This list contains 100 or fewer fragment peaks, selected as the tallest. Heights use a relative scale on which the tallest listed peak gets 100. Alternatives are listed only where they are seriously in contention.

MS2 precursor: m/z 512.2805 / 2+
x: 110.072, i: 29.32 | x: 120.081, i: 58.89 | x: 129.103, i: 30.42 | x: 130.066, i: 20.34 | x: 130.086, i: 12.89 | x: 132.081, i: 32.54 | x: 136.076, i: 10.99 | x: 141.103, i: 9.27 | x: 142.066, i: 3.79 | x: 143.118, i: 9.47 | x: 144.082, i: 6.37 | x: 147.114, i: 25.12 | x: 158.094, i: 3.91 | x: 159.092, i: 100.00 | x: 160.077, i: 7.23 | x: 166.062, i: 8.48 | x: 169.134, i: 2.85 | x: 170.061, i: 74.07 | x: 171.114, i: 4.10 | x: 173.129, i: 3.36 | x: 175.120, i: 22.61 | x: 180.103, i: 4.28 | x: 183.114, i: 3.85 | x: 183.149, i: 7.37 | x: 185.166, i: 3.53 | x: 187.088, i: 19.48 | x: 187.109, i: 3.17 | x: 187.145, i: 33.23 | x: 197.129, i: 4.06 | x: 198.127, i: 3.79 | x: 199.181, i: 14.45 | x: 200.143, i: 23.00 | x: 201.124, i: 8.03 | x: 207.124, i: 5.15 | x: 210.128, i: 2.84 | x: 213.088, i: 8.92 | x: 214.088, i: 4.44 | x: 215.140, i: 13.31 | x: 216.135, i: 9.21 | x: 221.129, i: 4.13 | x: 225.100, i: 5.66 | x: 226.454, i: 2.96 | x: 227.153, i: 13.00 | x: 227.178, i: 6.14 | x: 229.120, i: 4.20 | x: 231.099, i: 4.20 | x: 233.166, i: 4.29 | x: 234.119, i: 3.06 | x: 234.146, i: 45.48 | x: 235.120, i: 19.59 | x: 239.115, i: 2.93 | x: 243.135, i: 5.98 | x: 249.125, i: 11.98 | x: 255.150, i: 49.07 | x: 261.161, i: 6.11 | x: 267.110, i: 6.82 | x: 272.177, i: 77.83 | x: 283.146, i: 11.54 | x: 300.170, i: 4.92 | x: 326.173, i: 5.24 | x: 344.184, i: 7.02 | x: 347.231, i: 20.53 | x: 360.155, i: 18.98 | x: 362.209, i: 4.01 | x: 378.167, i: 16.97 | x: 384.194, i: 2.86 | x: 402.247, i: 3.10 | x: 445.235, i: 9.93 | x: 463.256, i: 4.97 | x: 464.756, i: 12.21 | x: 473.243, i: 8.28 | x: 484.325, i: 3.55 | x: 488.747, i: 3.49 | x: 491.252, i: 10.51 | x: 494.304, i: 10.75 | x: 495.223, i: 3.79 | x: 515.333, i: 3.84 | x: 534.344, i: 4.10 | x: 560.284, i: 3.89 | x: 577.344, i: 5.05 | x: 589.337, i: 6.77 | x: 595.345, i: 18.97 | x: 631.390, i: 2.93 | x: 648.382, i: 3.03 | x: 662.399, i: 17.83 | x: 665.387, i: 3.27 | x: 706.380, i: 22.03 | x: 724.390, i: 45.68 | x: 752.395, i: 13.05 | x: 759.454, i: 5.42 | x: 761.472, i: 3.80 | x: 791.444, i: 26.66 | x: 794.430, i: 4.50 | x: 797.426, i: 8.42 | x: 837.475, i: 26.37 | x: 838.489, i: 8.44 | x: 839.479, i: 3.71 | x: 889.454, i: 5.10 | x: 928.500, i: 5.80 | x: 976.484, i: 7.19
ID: WIETFLSK (confident, 99%)
PTMs: none | Molecular formula: C50H74N10O13 | Calculated monoisotopic mass: 1022.5437 Da | Error: +2.7 ppm | Backbone bonds with an ion: 7 of 7 | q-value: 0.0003 | Measured neutral mass: 1022.546 Da
Ion assignments: F immonium (120.081); y1-H2O (129.103); y1-NH3 (130.086); y1 (147.114); W immonium (159.092); y2-H2O (216.135); y2 (234.146); a2 (272.177); b2 (300.170); int IET-H2O (326.173); int IET (344.184); y3 (347.231); int ETF-H2O (360.155); int TFL (362.209); int ETF (378.167); int IETF (491.252); y4 (494.304); y5-H2O (577.344); y5 (595.345); y6-H2O (706.380); y6 (724.390); y7 (837.475)

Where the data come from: Cleavage enzyme: trypsin. Which fragmentation method? HCD.